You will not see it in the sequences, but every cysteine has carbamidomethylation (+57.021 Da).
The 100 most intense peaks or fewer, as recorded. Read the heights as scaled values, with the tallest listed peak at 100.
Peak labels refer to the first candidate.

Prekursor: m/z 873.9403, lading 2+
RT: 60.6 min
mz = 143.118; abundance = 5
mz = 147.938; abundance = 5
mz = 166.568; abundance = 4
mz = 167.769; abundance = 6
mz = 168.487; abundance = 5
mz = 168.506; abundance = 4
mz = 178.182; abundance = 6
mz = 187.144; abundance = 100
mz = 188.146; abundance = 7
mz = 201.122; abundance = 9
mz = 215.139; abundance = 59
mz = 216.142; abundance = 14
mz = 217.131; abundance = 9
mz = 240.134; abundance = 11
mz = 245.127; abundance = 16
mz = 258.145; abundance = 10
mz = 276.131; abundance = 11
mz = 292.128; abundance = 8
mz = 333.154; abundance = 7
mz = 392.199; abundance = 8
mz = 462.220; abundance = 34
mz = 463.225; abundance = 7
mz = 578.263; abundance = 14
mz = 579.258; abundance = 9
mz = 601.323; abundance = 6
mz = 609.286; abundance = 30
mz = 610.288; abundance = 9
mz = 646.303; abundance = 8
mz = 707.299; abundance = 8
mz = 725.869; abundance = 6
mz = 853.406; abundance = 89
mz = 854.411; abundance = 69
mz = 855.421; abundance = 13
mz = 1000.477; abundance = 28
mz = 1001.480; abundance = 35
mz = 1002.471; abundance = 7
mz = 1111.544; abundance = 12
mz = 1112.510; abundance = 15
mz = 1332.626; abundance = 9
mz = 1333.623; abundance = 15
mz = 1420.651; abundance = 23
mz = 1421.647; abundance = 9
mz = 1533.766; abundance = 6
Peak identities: y4 (462.220); y5 +F (609.286); y7 +PF (853.406); y8 +F (1000.477); y11 +GFQ (1332.626); b2 +TL (215.139); y2-H2O (258.145); a2 (187.144); int. LS (201.122); int. FP (245.127); int. SGF (292.128); int. GFQ (333.154); int. FPF (392.199); int. PFFGE (578.263); int. PFFGEE (707.299); a2 isotope (188.146); b2 isotope (216.142); y4 isotope (463.225); y5 isotope (610.288); y7 isotope (854.411); y7 2nd isotope (855.421); y8 isotope (1001.480); y11 isotope (1333.623)
Proposed peptide: TLLSGFQFPFFGEEK, probability 0.90
Mods: none
Chemical formula: C85H119N17O23
Theoretical neutral mass: 1745.8665 Da
Share of listed intensity explained: 78%
Cleavages seen: 6 of 14
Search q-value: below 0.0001
From protein: Large ribosomal subunit protein uL5m (MRPL7, P36519)
Residues: 278-292

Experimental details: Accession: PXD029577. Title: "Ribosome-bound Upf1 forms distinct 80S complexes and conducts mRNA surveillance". The sample analysed here came from Saccharomyces cerevisiae. The study asks when and how the nonsense-mediated mRNA decay factors Upf1, Upf2 and Upf3 associate with ribosomes in yeast. FLAG-tagged wild-type and mutant Upf proteins were immunopurified with their bound ribosomes, and the input and immunopurified ribosome fractions were analysed by mass spectrometry. Biological triplicates of each strain were measured in technical triplicate. Sample conditions: method: Orbitrap Fusion Lumos, C-terminal FLAG tag dataset. Peptides were produced with trypsin as the protease.